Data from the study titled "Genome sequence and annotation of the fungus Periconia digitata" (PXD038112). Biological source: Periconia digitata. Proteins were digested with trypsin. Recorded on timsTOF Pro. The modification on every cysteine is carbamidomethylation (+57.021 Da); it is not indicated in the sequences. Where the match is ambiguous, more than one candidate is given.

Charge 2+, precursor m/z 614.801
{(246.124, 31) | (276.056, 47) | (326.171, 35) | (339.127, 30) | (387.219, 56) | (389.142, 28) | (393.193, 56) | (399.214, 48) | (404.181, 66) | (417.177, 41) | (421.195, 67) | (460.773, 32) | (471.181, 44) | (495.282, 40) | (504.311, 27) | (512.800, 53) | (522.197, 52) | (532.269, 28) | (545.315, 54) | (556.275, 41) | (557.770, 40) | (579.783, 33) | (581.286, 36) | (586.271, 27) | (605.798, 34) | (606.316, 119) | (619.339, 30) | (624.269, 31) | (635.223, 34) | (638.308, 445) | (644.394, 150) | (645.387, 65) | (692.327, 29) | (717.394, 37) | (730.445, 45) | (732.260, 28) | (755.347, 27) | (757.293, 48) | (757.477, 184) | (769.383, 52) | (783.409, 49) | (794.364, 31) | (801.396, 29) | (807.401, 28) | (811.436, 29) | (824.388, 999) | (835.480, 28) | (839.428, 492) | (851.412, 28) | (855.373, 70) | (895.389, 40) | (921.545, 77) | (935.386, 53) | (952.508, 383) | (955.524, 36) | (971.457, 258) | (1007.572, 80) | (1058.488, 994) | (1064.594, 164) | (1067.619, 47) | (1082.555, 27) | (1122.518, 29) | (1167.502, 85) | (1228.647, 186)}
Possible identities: {"AVSFWGYDVGK": "99%"}
Modified residues: none
Chemical formula: C59H81N13O16
Monoisotopic mass: 1227.5924 Da
Matched intensity: 44%
Protein's organism: Periconia digitata
Residues whose order the peaks leave open: A1-V2, Y7-K11
Marked peaks:
{(246.124, 31) "?" | (276.056, 47) "?" | (326.171, 35) "?" | (339.127, 30) "?" | (387.219, 56) "?" | (389.142, 28) "?" | (393.193, 56) "?" | (399.214, 48) "?" | (404.181, 66) "y7-NH3²⁺" | (417.177, 41) "?" | (421.195, 67) "?" | (460.773, 32) "?" | (471.181, 44) "?" | (495.282, 40) "?" | (504.311, 27) "?" | (512.800, 53) "?" | (522.197, 52) "WGYD internal" | (532.269, 28) "?" | (545.315, 54) "?" | (556.275, 41) "?" | (557.770, 40) "?" | (579.783, 33) "?" | (581.286, 36) "y5" | (586.271, 27) "?" | (605.798, 34) "precursor-H2O²⁺" | (606.316, 119) "?" | (619.339, 30) "?" | (624.269, 31) "?" | (635.223, 34) "?" | (638.308, 445) "y6" | (644.394, 150) "?" | (645.387, 65) "?" | (692.327, 29) "?" | (717.394, 37) "?" | (730.445, 45) "?" | (732.260, 28) "?" | (755.347, 27) "?" | (757.293, 48) "?" | (757.477, 184) "?" | (769.383, 52) "?" | (783.409, 49) "?" | (794.364, 31) "?" | (801.396, 29) "?" | (807.401, 28) "?" | (811.436, 29) "?" | (824.388, 999) "y7" | (835.480, 28) "?" | (839.428, 492) "?" | (851.412, 28) "?" | (855.373, 70) "?" | (895.389, 40) "?" | (921.545, 77) "?" | (935.386, 53) "?" | (952.508, 383) "?" | (955.524, 36) "?" | (971.457, 258) "y8" | (1007.572, 80) "?" | (1058.488, 994) "y9" | (1064.594, 164) "?" | (1067.619, 47) "?" | (1082.555, 27) "?" | (1122.518, 29) "?" | (1167.502, 85) "?" | (1228.647, 186) "?"}